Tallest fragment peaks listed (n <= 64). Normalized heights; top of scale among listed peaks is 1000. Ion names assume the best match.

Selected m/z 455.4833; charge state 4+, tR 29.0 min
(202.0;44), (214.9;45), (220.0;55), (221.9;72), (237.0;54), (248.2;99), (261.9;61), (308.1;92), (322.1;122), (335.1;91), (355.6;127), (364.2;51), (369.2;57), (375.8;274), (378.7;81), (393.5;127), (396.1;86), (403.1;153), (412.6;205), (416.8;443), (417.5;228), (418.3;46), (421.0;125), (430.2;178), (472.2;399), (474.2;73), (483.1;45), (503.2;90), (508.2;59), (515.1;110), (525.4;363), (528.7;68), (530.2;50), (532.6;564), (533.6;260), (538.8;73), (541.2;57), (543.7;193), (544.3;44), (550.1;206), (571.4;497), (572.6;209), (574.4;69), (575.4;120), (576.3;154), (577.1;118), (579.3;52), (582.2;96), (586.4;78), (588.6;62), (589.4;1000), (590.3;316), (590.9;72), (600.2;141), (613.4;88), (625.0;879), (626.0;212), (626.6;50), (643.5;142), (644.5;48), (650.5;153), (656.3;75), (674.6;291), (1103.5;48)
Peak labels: 248.2 y2 | 355.6 y9^3 | 378.7 b7^2 | 393.5 y10^3 | 416.8 y11^3 | 472.2 b4 | 532.6 y9^2 | 571.4 b5 | 572.6 b5+i | 589.4 y10^2 | 625.0 y11^2 | 674.6 y12^2
Match: KITEVALM(ox)GHLSC(cam)DTK
How sure: 0.90
Mods: oxidation on M8 and carbamidomethylation on C13; Formula: C76H131N21O26S2; Calculated mass: 1817.9016 Da; Explained intensity: 45%; Protein: Apolipoprotein B-100 (APOB, P04114); Protein positions: 1100-1115; Taxon: Homo sapiens; Measured neutral mass: 1817.904 Da

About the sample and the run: Derived from Homo sapiens. Conditions of this sample: material: blood plasma, immunodepleted of 14 abundant proteins. Digested with trypsin. Recorded with CID fragmentation (instrument: LTQ Orbitrap Elite). Fragments were measured at unit resolution, so match them within 0.5 m/z.